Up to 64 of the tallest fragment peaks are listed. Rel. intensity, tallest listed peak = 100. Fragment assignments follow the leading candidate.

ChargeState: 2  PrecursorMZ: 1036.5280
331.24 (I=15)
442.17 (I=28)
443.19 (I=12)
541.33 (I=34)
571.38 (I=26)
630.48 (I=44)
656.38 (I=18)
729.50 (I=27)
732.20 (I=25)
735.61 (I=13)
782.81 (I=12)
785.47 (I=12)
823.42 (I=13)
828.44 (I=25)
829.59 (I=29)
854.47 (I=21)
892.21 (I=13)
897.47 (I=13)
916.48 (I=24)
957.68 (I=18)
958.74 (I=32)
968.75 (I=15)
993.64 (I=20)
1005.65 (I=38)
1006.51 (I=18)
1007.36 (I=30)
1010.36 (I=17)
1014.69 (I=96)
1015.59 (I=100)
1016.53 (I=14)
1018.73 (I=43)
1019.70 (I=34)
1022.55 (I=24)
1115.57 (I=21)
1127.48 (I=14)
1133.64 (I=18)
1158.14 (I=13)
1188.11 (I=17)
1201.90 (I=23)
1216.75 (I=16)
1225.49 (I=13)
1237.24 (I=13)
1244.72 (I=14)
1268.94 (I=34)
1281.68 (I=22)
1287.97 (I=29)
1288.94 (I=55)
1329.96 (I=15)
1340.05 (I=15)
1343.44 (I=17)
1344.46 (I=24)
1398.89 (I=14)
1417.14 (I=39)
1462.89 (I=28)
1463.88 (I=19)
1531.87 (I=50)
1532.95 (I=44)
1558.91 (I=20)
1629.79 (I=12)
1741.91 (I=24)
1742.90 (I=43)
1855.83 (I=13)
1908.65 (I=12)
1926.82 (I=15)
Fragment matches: 331.24 is y3; 442.17 is b4; 541.33 is b5; 630.48 is y6; 656.38 is b6; 729.50 is y7; 785.47 is b7; 957.68 is y9; 1014.69 is y10; 1115.57 is b10; 1244.72 is b11; 1398.89 is y13-H2O; 1531.87 is y14; 1532.95 is y14 isotope; 1741.91 is b16
Top hit: (+57.02)-AIEAVDEC(+57.02)LGEVVDAILAK [likely]

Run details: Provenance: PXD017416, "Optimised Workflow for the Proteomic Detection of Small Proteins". Taxon: Bacillus subtilis subsp. subtilis str. 168. Experimental condition: strain: 168 trp+; material: cells; extract: Lys-C digest; method: LTQ Orbitrap Elite, CID. Fragment ions were generated by CID. Low-resolution MS/MS; allow 0.5 m/z on fragment masses.